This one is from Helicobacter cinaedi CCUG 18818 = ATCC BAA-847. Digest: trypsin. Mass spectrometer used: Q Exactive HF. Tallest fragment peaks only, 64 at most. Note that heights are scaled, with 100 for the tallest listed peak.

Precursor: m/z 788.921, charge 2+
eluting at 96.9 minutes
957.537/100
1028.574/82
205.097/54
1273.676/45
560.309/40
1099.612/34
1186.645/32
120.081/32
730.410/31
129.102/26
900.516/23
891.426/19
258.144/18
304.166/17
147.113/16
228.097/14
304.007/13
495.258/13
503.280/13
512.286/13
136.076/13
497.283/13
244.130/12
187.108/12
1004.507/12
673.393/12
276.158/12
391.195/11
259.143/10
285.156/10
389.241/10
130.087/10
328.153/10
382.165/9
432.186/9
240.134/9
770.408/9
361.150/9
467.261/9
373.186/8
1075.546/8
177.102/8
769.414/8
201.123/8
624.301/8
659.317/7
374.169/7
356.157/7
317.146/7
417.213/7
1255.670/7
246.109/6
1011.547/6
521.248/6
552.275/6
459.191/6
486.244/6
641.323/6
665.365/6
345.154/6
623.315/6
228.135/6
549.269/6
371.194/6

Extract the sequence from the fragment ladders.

Given a precursor m/z of 788.921 and a charge of 2+, the neutral mass equals 1575.827 Da.

Starting from water plus a proton (19.018), the y series reads from the C-terminus:
y1 147.113: +128.095 = K
y2 276.158: +129.045 = E
y3 389.241: +113.083 = L/I
y4 503.280: +114.039 = N
y5 560.309: +57.029 = G
y6 673.393: +113.084 = L/I
y7 730.410: +57.017 = G
y9 900.516: +170.106 = a gap that could be A + V, or G + L/I
y10 957.537: +57.021 = G
y11 1028.574: +71.037 = A
y12 1099.612: +71.038 = A
y13 1186.645: +87.033 = S
y14 1273.676: +87.031 = S
The gap from the last y ion to the whole peptide (MH+) is 303.16, which corresponds to a gap that could be F + R

b ions: N-terminus first, starting mass one proton (1.007):
b2 205.097: +204.090 = a gap that could be F + G
b3 304.166: +99.069 = V
b4 391.195: +87.029 = S
b6 549.269: +158.074 = a gap that could be A + S, or G + T

Reading, N- to C-terminus: {204.090}VSSAAG{170.106}GLGNLEK (unresolved stretches are given as masses). L is written for L/I.

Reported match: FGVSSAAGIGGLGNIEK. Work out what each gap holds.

FG accounts for the 204.090 gap (calc. 204.090).
IG accounts for the 170.106 gap (calc. 170.106).
Whole peptide: calculated 1575.826 Da, measured 1575.827.

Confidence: 99%
Interpreted peaks:
957.537 → y10
1028.574 → y11
205.097 → b2
1273.676 → y14
560.309 → y5
1099.612 → y12
1186.645 → y13
120.081 → immonium F
730.410 → y7
129.102 → y1-H2O
900.516 → y9
258.144 → y2-H2O
304.166 → b3
147.113 → y1
228.097 → internal-SSA-H2O
503.280 → y4
244.130 → internal-GVS
187.108 → internal-VS
673.393 → y6
276.158 → y2
391.195 → b4
285.156 → internal-LGN
389.241 → y3
130.087 → y1-NH3
770.408 → y8-NH3
373.186 → b4-H2O
177.102 → a2
769.414 → y8-H2O
659.317 → b8-H2O
317.146 → internal-SSAA
1255.670 → y14-H2O
246.109 → internal-SSA
1011.547 → y11-NH3
228.135 → internal-NI
549.269 → b6